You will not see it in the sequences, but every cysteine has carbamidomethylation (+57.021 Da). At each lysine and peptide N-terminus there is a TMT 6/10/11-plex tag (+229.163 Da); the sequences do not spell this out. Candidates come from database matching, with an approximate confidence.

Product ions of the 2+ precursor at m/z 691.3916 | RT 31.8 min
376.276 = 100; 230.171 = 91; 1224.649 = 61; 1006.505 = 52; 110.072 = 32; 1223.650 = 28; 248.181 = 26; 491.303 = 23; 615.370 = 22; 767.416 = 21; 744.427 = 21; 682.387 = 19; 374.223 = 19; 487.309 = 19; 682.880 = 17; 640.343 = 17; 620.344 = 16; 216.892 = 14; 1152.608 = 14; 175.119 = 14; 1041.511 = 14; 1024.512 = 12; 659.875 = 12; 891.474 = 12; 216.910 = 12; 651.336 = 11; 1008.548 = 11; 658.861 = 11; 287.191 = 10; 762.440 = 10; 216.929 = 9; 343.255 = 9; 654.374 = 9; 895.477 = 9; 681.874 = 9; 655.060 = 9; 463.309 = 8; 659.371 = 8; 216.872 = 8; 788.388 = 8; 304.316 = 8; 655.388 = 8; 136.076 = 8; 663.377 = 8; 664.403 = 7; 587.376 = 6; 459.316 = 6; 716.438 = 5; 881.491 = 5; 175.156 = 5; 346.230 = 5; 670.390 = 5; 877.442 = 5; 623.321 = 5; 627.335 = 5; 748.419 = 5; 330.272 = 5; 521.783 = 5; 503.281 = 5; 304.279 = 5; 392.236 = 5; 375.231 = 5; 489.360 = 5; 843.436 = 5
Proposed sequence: GSLQFEDK
Assignment confidence: 99%
Modifications: only the fixed ones
Elemental formula: C56[13C]8H102N12[15N]2O19
Calculated monoisotopic mass: 1380.7655 Da
Mass error: +2.3 ppm
Bond coverage: 7 of 7
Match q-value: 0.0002
Organism: Rattus norvegicus
Measured neutral mass: 1380.769 Da
Order taken from the database: none
Fragment assignments: 376.276 (y1), 491.303 (y2), 620.344 (y3), 767.416 (y4), 895.477 (y5), 1008.548 (y6), 287.191 (b1), 374.223 (b2), 487.309 (b3), 615.370 (b4), 762.440 (b5), 891.474 (b6), 1006.505 (b7), 744.427 (b5-H2O), 346.230 (a2), 459.316 (a3), 587.376 (a4), 682.387 (prec-H2O(2+)), 682.880 (prec-NH3(2+)), 230.171 (tag ion)

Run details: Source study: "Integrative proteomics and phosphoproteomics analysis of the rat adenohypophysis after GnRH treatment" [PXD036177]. The material is from Rattus norvegicus. Recorded for this sample: material: adenohypophysis; multiplexed conditions: negative control and GnRH (gonadorelin) treated. Cleavage enzyme: trypsin. Instrument used: Q Exactive HF. Fragmentation used: HCD.